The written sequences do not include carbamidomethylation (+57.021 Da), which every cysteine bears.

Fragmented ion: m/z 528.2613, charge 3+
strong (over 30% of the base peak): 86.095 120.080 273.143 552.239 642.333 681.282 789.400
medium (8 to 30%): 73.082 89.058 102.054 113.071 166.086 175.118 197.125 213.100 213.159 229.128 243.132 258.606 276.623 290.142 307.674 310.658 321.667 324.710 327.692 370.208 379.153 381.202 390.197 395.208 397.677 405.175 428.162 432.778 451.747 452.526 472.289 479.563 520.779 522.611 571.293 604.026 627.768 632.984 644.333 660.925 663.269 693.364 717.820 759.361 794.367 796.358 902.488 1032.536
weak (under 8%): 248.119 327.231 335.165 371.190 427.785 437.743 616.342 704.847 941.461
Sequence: RPPGYAFLEFDDR
Confidence: 0.99
Competing matches: nothing close
PTMs: none; Molecular formula: C73H103N19O21; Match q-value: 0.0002; Observed mass: 1581.762 Da; Stretches of unproven order: R1-Y5
Marked peaks:
mz,ion
175.118,y1
290.142,y2
405.175,y3
552.239,y4
276.623,y4^2
681.282,y5
794.367,y6
571.293,b5
642.333,b6
321.667,b6^2
789.400,b7
395.208,b7^2
902.488,b8
451.747,b8^2
663.269,y5-18
243.132,int(LE)
86.095,immonium L/I
102.054,immonium E
120.080,immonium F

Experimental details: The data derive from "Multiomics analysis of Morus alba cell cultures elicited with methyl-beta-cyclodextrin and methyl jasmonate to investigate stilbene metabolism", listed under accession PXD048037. Sample: Morus alba. The sample: material: suspension culture cells; extract: total protein, phenol extraction, tryptic digest. The digest was prepared with trypsin. Measured on 6550 iFunnel Q-TOF LC/MS (CID).